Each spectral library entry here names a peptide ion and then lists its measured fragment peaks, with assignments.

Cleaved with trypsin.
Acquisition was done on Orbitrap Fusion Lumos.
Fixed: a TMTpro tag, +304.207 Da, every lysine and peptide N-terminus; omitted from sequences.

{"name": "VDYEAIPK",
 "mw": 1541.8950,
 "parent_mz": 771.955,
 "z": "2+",
 "mz": [548.3727,882.4520,995.5364,811.4150,519.3095,404.2829,1387.7839,766.4421,879.5246,226.8222,230.1699,386.2139,732.4943,967.5425,451.3196,305.2137,136.0756,376.2871,682.3734,661.4565,1386.7806,546.3563,393.2537,1024.6011,433.2727,547.3677,854.4592,709.4224,388.2884,700.3386,369.1883,943.4186,1381.7747,815.3615,293.1129,1139.6310,861.5361,762.9482,1142.5215,783.4216,408.1400,1313.7412,479.1767,1385.7838,515.2585,319.2096,654.3783,364.1508,392.2527,718.4910,1238.6937,1171.6295,233.1860,586.2928,1071.4747,1369.7744,1042.5889,1054.4496,977.5225],
 "intensity": [999,518,402,249,206,151,125,100,94,89,76,75,71,68,67,64,60,58,58,57,49,45,45,45,43,43,38,34,33,33,31,30,28,28,25,25,23,23,23,22,22,22,21,21,20,18,18,18,17,17,16,15,14,13,12,12,12,11,10],
 "ion": ["y2","b5","b6","b4","b2","b1","","","","","","","y4","a6","y1","tag ion","imm Y","a1","b3","y3","","","","y6","","","a5","","","","","","","","internal YE","y7","y5","p-H2O²⁺","","a4","internal DYE","","internal DYEA","","","","a3","internal YEA","","","","","","","","","","","b6-H2O"]}
Chance of being right: 0.99

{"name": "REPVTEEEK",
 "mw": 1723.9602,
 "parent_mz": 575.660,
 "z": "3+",
 "mz": [785.4267,784.9261,1414.7288,782.4212,1412.7266,573.3329,1416.7279,776.4168,748.4039,646.8355,451.3200,784.4266,580.3621,1402.6960,226.8219,508.7881,1442.7262,637.8306,230.1698,379.7459,939.4936,1274.6517,1440.7217,281.6851,1396.7041,838.4481,1246.6515,494.7907,559.3110,1145.6146,1016.5699,1444.7202,295.6826,1395.7015,1340.6830,1135.6130,590.3590,1117.6166,569.6550,562.3589,388.2891,988.5717,296.2020,623.8330,305.2140,1292.6655,1291.6849,231.0972,870.5002,444.2933,691.3968,419.2933,335.6966,393.7418,371.2333,461.3168,1385.6680,1339.6818,990.4961,1138.5432,1136.5585,1265.6390,1137.5442,430.2705],
 "intensity": [999,661,297,283,197,183,159,144,141,131,120,119,118,101,91,88,83,82,77,75,69,69,64,62,61,61,58,57,53,52,51,49,49,44,44,42,42,40,39,35,34,33,32,31,30,30,30,28,28,27,27,26,26,25,25,25,24,24,23,22,21,21,21,19],
 "ion": ["","","","","","b2-NH3","","","","","y1","","y2","","","b6²⁺","","b8²⁺","","","y5","b8","","","","y4","y8-H2O","","y7-H2O²⁺","b7","b6","","b2²⁺","","","y7","b2","a7","p-H2O³⁺","a2","","a6","","y8-H2O²⁺","tag ion","","","","b5-NH3","","y3-H2O","","b3-NH3²⁺","b4²⁺","","b1","","","","","","","",""]}
Chance of being right: 0.99

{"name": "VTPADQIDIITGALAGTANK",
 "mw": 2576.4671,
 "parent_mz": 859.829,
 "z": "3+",
 "mz": [505.3293,794.4669,226.8186,1144.6124,565.3616,572.8102,515.2971,458.7549,629.3518,865.5040,916.5037,673.4200,636.3978,788.4452,640.2922,451.3186,404.2819,737.4459,1257.6919,1029.5905,685.8948,394.7264,736.9172,755.9222,776.4562,403.2396,412.1816,284.1233,736.4183,727.9134,357.1759,978.5903,472.2024,1207.6891,388.2874,1106.6405,563.8038,1370.7898,848.4913,847.4989,244.0923,305.2140,800.4474,564.2955,254.1496,343.1976,1049.6212,492.7893,477.0532,1190.6699,388.7322,807.1586,221.0751,340.1478,1023.0792,1214.2626,276.7692,111.2335,230.1704,247.2024,239.8495,159.5107,237.8157],
 "intensity": [999,982,756,743,709,663,621,558,550,506,502,429,379,358,312,286,283,281,270,225,202,197,195,192,183,174,141,139,136,131,131,124,115,111,109,108,95,91,90,89,88,87,82,70,64,63,62,60,57,51,46,45,45,45,45,41,41,40,38,38,37,36,33],
 "ion": ["b2","y5","","b8","y2","","","","","y6","b6","b4","y3","b5","internal PADQID","y1","b1","y4","b9","b7","","","","","y5-H2O","","internal PADQ","internal PAD","","","internal DQI","y7","internal DQID","y10","","y9","","b10","","y6-H2O","internal DQ","tag ion","","","","internal ITGA","y8","","","y10-NH3","y5-H2O²⁺","","","","","","","","","","","",""]}
Chance of being right: 0.99

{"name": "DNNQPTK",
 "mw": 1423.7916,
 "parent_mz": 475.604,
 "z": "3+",
 "mz": [232.1399,649.4193,788.4010,534.2836,420.2406,794.4196,793.4158,718.4048,792.4108,451.3193,552.3667,305.2137,648.3270,226.8220,307.1487,562.3500,490.2939,776.3860,324.6667,376.2510,603.3766,325.2132,316.1530,215.1132,230.1702,326.1566,212.0661,347.1671,388.2872,309.0824,631.3024,620.3291,631.4079,575.3817,506.2887,574.2930,817.3967,437.2671,822.4097,239.0947,295.1029,466.7680,299.0609,551.3096,534.3536,271.6480,821.4096,665.3557,621.3904,433.2710,447.3253,820.4061,1073.7552,1061.9204,1090.2029],
 "intensity": [999,501,423,415,405,379,364,353,349,314,311,270,227,180,168,151,130,107,95,92,89,88,87,86,84,78,76,74,71,65,64,59,57,52,47,46,40,39,37,34,32,32,31,31,30,30,28,27,26,26,25,20,16,14,14],
 "ion": ["","y3","","b2","b1","","","","","y1","y2","tag ion","b3","","","","","b4","","","","y3²⁺","","","","","","","","","b3-NH3","a3","y3-H2O","","a2","","","","","","","","","","y2-H2O","","","","","","","","","",""]}
Chance of being right: 0.99

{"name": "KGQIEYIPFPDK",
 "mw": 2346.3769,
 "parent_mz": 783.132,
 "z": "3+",
 "mz": [664.3957,582.8638,663.3981,907.5179,720.9368,650.3984,451.3190,461.8010,518.3427,332.2029,226.8247,810.4662,1327.7850,706.9407,217.1329,1440.8682,566.3445,568.8658,230.1691,1164.7181,504.3460,1095.6307,582.3588,1285.7495,1170.6571,1172.6614,1283.7415,662.3945,245.1280,388.2870,1020.5992,405.7370,649.8986,447.8044,922.5948,1299.7935,1008.5983,1007.5966,1412.8740,720.4361,305.2142,506.2720,461.2997,369.2605,769.4634,560.8696,434.2342,906.5192,454.2629,750.3896,397.7723,678.3568,1257.7520,1144.6702,1255.7505,737.5155,2037.1322,1183.6749,889.5065,1279.7393,450.3180,357.1784,226.8097,1142.6512],
 "intensity": [999,664,663,521,354,257,210,147,118,115,106,105,96,88,83,72,64,62,62,54,52,50,45,44,41,39,39,39,38,36,36,35,33,33,31,28,27,27,27,26,25,25,24,22,20,19,19,19,18,17,17,16,16,16,16,15,14,13,13,13,12,12,12,12],
 "ion": ["b6²⁺","b5²⁺","y3","y5","b7²⁺","","y1","b3²⁺","b4²⁺","y3²⁺","","y4","b6","","internal PF-CO","b7","y2","","","b5","","","","","","","","","internal PF","","y6","y4²⁺","","","b3","a6","","","a7","","tag ion","","","b1²⁺","b8²⁺","","","","y5²⁺","","b2²⁺","","","","","b1","","y7","y5-H2O","","","","",""]}
Chance of being right: 0.99

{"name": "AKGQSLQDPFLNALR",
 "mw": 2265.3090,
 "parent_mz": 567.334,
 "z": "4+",
 "mz": [830.4855,540.8352,497.3192,586.3658,226.8218,531.8301,404.7796,733.4330,597.3768,718.9203,473.2817,433.2902,354.8889,583.3790,376.2507,526.8369,415.7471,945.5128,540.3333,441.8034,483.3212,661.4064,217.1330,175.1183,747.4229,245.1284,244.0921,618.3749,1073.5729,489.3353,404.2796,359.2392,718.4161,709.9140,813.4591,1281.7109,305.2155,271.1761,377.5772,360.8938,227.0657,299.1702,1279.7148,358.2117,710.4066,605.8903,390.7812,230.1694,925.5418,838.5132,680.2938,1010.6298,354.5559,1056.5482,688.3054,1036.6310,837.5145,255.1084,907.5338,1166.6807,727.4807,660.9041,2258.8677,226.0820],
 "intensity": [999,983,618,461,404,384,377,359,342,340,286,220,215,209,188,169,162,146,140,126,119,119,118,103,98,96,94,76,70,70,59,55,49,48,46,46,45,44,43,42,41,40,40,38,36,35,35,34,30,29,27,27,26,26,25,24,24,24,24,23,21,21,20,20],
 "ion": ["y7","b5²⁺","b4²⁺","y5","","b5-H2O²⁺","b2²⁺","y6","b6²⁺","b8²⁺","y4","b3²⁺","","","b1","","y7²⁺","y8","","","","b7²⁺","internal PF-CO","y1","","internal PF","internal QD","","y9","","","y3","","b8-H2O²⁺","y7-NH3","","tag ion","y2-NH3","","","","internal LNA","","internal PFL","b8-NH3²⁺","","","","","","","","","y9-NH3","","","","","","","","","",""]}
Chance of being right: 0.99